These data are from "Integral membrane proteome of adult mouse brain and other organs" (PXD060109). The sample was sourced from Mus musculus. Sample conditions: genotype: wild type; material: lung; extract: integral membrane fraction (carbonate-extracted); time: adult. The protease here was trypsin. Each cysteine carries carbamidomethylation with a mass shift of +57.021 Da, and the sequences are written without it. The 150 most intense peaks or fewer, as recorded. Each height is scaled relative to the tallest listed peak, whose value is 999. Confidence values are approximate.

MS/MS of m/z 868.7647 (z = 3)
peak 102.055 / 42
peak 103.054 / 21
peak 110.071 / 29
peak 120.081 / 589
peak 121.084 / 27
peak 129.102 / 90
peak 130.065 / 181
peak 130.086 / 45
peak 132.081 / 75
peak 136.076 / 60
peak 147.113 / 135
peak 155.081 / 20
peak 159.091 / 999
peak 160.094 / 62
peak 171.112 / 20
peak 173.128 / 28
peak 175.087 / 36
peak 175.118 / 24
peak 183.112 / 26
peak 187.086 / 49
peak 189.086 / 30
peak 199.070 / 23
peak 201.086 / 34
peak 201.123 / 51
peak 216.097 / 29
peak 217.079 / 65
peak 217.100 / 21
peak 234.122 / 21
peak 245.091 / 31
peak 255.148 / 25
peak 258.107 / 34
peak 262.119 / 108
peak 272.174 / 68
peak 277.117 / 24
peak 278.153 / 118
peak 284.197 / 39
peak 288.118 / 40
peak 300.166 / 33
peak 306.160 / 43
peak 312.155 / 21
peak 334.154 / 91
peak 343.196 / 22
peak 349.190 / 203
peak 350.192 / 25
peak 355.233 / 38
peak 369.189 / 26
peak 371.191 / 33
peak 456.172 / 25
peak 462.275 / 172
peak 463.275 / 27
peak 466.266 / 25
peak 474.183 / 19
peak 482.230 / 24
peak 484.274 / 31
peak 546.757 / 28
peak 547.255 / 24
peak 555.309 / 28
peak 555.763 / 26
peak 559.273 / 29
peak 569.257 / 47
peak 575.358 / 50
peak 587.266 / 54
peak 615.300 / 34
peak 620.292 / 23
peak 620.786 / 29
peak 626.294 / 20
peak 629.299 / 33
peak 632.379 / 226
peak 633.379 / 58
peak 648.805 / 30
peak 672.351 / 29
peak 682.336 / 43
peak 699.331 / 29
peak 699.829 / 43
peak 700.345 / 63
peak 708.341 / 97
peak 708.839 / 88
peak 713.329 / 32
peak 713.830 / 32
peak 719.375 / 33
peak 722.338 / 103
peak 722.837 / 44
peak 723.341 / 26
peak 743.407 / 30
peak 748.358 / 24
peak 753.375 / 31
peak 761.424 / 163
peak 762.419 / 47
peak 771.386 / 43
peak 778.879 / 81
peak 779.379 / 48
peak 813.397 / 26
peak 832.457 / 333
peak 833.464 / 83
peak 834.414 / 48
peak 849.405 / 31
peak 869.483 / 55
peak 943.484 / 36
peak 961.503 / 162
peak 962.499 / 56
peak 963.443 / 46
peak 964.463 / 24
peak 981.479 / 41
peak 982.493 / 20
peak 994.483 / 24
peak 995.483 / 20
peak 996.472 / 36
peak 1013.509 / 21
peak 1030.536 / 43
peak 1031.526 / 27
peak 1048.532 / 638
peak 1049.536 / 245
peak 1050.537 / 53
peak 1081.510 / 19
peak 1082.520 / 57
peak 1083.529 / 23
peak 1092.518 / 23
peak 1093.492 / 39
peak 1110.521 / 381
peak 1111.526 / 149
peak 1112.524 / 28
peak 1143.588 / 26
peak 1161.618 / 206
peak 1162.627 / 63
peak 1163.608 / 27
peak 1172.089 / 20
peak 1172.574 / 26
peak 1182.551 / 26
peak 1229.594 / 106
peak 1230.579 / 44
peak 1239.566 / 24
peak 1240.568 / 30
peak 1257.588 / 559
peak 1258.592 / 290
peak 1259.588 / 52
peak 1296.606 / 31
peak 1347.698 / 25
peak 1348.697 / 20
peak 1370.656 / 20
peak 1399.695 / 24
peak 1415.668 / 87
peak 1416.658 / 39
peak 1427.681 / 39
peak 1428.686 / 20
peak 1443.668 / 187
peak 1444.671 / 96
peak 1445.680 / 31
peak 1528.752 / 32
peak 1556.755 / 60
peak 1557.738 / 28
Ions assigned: 159.091 imm W | 1048.532 y10 | 120.081 imm F | 1257.588 b10 | 1110.521 b9 | 832.457 y8 | 1258.592 b10 isotope | 1049.536 y10 isotope | 632.379 y6 | 1161.618 y11 | 349.190 y3 | 1443.668 b11 | 462.275 y4 | 761.424 y7 | 961.503 y9 | 1111.526 b9 isotope | 147.113 y1 | 278.153 y2 | 262.119 b2 | 1229.594 b21 2+ | 722.338 b11 2+ | 1444.671 b11 isotope | 334.154 FW internal | 129.102 y1-H2O | 1415.668 a11 | 833.464 y8 isotope | 778.879 b12 2+ | 1162.627 y11 isotope | 160.094 imm W isotope | 1556.755 b12 | 633.379 y6 isotope | 1082.520 a9 | 962.499 y9 isotope | 1050.537 y10 2nd isotope | 1259.588 b10 2nd isotope | 201.123 SI internal | 575.358 y5 | 834.414 b7 | 779.379 b12 2+ isotope | 130.086 y1-NH3 | 722.837 b11 2+ isotope | 306.160 FW-CO internal | 102.055 imm E | 981.479 b8 | 288.118 SEA internal | 1093.492 b9-NH3 | 284.197 GLL internal | 355.233 GLLA internal | 943.484 y9-H2O | 258.107 AEG internal | 201.086 EA internal | 629.299 b10 2+ | 371.191 AEGL internal | 713.329 b11-H2O 2+ | 713.830 b11-H2O 2+ isotope | 1528.752 a12 | 1445.680 b11 2nd isotope | 245.091 b2-NH3 | 743.407 y7-H2O | 189.086 TS internal | 1240.568 b10-NH3 | 620.786 b10-NH3 2+ | 216.097 NT internal | 1112.524 b9 2nd isotope | 173.128 SI-CO internal | 546.757 b9-H2O 2+ | 121.084 imm F isotope | 463.275 y4 isotope | 723.341 b11 2+ 2nd isotope | 183.112 SI-H2O internal | 555.763 b9 2+ | 813.397 b13-H2O 2+ | 350.192 y3 isotope | 1347.698 y12 | 547.255 b9-H2O 2+ isotope | 277.117 FE internal | 1083.529 a9 isotope | 620.292 b10-H2O 2+ | 1092.518 b9-H2O | 234.122 a2 | 171.112 GL internal | 1172.089 y20 2+ | 1348.697 y12 isotope
Potential peptides:
#1 FNTSIRDFEFWLSEAEGLLAMK (prob. 0.99)
Formula: C120H178N28O35S; Calculated monoisotopic mass: 2603.2730 Da; Error: -0.3 ppm; Explained intensity: 78%; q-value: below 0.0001; Order not shown by the fragments: F1-N2, T3-D7